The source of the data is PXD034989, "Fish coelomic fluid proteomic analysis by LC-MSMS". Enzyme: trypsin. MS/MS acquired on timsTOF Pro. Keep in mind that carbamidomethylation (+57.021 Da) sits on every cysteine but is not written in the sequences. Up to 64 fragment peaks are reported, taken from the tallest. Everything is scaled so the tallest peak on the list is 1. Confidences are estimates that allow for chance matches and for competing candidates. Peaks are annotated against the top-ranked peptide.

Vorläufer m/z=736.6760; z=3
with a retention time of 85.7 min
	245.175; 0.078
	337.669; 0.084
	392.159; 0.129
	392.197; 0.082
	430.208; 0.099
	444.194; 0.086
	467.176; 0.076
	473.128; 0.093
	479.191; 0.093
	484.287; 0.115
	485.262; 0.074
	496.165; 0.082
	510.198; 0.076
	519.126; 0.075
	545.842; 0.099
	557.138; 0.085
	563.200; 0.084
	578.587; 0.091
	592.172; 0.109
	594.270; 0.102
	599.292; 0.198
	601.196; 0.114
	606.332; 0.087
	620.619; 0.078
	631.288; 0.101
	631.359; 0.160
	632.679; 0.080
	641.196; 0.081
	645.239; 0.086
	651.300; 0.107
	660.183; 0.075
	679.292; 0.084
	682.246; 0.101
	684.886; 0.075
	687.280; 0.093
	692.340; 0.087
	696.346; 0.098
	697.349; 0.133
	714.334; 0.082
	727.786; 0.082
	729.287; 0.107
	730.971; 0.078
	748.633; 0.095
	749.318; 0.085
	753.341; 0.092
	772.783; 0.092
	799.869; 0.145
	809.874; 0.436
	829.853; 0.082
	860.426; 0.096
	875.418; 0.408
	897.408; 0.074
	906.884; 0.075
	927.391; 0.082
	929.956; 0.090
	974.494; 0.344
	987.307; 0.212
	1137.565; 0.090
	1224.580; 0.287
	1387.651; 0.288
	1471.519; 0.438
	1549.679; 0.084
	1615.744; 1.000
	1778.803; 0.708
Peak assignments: 484.29 (y4) | 631.36 (y5 +F) | 875.42 (y7 +ED) | 974.49 (y8 +V) | 1137.57 (y9 +Y) | 1224.58 (y10 +S) | 1387.65 (y11 +Y) | 1615.74 (y13 +PM) | 1778.80 (y14 +Y) | 430.21 (b4) | 799.87 (y13-NH3^2)
Best hit: NALMYPMYSYVEDFSLHK - 0.99
Modified residues: none | Chemical formula: C102H146N22O29S2 | Intensity explained: 39% | Cleavages seen: 9 of 17 | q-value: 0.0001 | Neutral mass: 2207.006 Da | Order taken from the database: N1-M4, P6-M7, E12-D13, S15-K18